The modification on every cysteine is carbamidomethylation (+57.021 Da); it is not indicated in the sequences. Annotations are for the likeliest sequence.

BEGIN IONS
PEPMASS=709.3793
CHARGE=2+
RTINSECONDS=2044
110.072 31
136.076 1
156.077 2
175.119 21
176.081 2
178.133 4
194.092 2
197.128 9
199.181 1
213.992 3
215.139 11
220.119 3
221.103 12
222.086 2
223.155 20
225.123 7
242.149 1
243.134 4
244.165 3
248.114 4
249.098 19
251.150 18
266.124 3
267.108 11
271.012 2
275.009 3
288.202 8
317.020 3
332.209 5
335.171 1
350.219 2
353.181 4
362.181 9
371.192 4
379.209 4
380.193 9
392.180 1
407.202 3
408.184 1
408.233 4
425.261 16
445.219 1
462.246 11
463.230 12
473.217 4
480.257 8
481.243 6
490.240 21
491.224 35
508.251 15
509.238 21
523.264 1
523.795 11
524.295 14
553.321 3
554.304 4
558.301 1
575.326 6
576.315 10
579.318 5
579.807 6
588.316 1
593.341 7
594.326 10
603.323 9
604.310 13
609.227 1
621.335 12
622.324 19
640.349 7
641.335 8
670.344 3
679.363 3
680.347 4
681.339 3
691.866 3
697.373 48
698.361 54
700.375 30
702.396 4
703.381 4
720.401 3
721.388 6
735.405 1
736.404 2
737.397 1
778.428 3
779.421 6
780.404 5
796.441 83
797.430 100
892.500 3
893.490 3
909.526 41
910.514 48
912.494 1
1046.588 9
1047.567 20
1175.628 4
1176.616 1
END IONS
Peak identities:
y_1 +R: 175.119
y_2 +I: 288.202
y_3 +H: 425.261
y_4 +Q(deam): 554.304
y_5 +S: 641.335
y_6 +G: 698.361
y_7 +V: 797.430
y_8 +I: 910.514
y_9 +H: 1047.567
y_10 +Q: 1175.628
y_10^2: 588.316
b_2 +EL: 243.134
b_3 +Q: 371.192
b_4 +H: 508.251
b_5 +I: 621.335
b_6 +V: 720.401
b_11^2: 622.324
y_3-NH3: 408.233
y_6-H2O: 680.347
y_7-H2O: 779.421
y_7-NH3: 780.404
y_8-H2O: 892.500
y_8-NH3: 893.490
y_10-H2O^2: 579.318
y_10-NH3^2: 579.807
b_2-H2O: 225.123
b_3-H2O: 353.181
b_4-H2O: 490.240
b_4-NH3: 491.224
b_5-H2O: 603.323
b_5-NH3: 604.310
b_6-H2O: 702.396
b_6-NH3: 703.381
a_2: 215.139
a_4: 480.257
a_5: 593.341
precursor-H2O^2: 700.375
HI-CO internal: 223.155
LQ internal: 242.149
HI internal: 251.150
QH internal: 266.124
Q(deam)H internal: 267.108
HIV internal: 350.219
LQH internal: 379.209
Q(deam)HI internal: 380.193
Imm-H: 110.072
ID: ELQHIVGSQ(deam)HIR, very high
Modified residues: deamidation on Q9 | Formula: C61H100N20O19 | Theoretical neutral mass: 1416.7474 Da | Explained intensity: 60% | Bonds covered: 10 of 11 | Source protein: Tumor necrosis factor ligand superfamily member 11 (TNFSF11, O14788) | Residues: 130-141 | Taxon: Homo sapiens | Neutral mass: 1416.744 Da | Order not shown by the fragments: E1-L2

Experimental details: The sample derives from Homo sapiens. Peptides were generated by digestion with trypsin. Peptide fragmentation: HCD.